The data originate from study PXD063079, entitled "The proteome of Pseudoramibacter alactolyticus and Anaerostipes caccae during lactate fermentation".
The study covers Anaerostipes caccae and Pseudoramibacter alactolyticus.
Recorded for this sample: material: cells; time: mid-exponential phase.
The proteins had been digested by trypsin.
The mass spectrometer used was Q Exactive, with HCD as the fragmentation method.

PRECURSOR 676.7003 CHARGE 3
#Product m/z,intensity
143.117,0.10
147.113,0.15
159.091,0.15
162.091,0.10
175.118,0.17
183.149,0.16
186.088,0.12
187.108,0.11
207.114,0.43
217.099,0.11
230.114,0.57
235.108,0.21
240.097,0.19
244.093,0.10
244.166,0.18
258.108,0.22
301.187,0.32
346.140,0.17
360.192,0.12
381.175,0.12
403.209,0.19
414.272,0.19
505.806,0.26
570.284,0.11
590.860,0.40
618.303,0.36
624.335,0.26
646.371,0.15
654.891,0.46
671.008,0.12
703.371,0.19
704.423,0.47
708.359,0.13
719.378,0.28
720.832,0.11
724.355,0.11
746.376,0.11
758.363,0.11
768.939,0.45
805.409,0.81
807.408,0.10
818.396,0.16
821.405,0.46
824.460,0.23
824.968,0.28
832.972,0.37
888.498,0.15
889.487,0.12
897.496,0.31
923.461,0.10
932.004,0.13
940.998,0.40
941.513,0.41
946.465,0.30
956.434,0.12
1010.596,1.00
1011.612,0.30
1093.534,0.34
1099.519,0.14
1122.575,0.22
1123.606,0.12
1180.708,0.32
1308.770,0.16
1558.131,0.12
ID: FSEQEVQGIPTRIEIGPK (confident, 99%)
PTMs: none
Theoretical neutral mass: 2027.0688 Da
Mass error: +5.1 ppm
Bond coverage: 12 of 17
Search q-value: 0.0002
Measured neutral mass: 2027.079 Da
Order taken from the database: G8-I9, P10-E14
Annotated peaks: 147.11 (y1+), 244.17 (y2+), 301.19 (y3+), 414.27 (y4+), 1010.60 (y9+), 505.81 (y9++), 1180.71 (y11+), 590.86 (y11++), 1308.77 (y12+), 654.89 (y12++), 704.42 (y13++), 768.94 (y14++), 832.97 (y15++), 897.50 (y16++), 941.00 (y17++), 235.11 (b2+), 646.37 (y12-NH3++), 824.46 (y15-NH3++), 888.50 (y16-H2O++), 932.00 (y17-H2O++), 217.10 (b2-H2O+), 346.14 (b3-H2O+), 207.11 (a2+), 186.09 (internal QG), 230.11 (internal EQ-CO), 240.10 (internal EQ-H2O), 258.11 (internal EQ), 824.97 (y15-NH3++ isotope)